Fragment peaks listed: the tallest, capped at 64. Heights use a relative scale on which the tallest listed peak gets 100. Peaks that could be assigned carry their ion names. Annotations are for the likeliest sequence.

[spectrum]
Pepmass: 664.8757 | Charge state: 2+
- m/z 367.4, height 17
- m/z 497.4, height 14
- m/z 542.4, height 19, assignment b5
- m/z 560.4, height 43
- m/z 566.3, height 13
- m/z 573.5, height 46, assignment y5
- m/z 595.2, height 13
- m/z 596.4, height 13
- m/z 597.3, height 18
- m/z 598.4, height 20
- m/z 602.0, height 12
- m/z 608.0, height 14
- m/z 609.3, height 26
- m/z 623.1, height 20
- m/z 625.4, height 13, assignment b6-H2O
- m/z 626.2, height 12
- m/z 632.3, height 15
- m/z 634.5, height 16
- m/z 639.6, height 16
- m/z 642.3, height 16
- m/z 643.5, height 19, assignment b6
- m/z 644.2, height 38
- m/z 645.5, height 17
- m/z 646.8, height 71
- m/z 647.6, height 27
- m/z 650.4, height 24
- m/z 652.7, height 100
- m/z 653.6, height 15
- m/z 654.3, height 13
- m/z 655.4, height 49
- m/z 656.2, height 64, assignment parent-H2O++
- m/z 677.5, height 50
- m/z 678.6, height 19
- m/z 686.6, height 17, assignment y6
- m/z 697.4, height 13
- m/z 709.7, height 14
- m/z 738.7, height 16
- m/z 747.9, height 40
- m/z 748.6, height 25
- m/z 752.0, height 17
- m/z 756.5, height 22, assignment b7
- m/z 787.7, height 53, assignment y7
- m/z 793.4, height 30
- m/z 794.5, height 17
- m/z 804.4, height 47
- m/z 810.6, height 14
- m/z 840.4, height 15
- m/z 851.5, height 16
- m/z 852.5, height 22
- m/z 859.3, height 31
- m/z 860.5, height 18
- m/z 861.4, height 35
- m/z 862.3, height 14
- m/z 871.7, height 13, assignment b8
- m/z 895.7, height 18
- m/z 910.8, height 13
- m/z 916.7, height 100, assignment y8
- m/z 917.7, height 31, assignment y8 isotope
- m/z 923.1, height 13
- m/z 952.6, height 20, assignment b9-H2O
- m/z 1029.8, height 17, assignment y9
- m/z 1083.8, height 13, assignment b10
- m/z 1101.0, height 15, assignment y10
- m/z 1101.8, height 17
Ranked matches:
- EVAIETLDVLAR (prob. 99%)
Molecular formula: C58H101N15O20 | Theoretical neutral mass: 1327.7347 Da | Share of listed intensity explained: 28% | Bond coverage: 8 of 11 | Residues whose order the peaks leave open: E1-V2, V9-L10, A11-R12

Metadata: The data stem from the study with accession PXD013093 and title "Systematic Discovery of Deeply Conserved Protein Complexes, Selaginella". Taxon: Selaginella moellendorffii. Recorded for this sample: run type: fraction series; material: green tissue; extract: native protein extract, size exclusion chromatography; fraction: SEC fraction 04. Enzyme: trypsin. Data were collected on Orbitrap Fusion Lumos. The fragment scans are low resolution (about ±0.5 m/z).